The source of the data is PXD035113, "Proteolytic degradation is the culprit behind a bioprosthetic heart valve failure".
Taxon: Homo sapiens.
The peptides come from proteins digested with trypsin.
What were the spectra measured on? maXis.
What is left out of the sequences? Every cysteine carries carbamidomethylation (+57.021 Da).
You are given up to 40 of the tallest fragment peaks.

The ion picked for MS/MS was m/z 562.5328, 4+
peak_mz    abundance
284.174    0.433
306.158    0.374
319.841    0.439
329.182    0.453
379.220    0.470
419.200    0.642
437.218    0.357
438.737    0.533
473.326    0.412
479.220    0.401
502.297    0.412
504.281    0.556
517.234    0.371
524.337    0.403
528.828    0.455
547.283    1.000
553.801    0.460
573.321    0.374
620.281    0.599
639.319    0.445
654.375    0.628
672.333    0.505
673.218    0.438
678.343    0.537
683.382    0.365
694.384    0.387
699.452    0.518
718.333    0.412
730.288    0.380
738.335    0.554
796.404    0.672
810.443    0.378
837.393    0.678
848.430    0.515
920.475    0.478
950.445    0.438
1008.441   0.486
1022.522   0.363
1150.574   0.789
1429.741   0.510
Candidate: LTSDYLKEVDVFVSM[+15.9949]GYHK 60%
Neutral mass: 2246.102 Da
Marked peaks: y2 = 284.174, y7^2+ = 419.200, y6 = 738.335, y7 = 837.393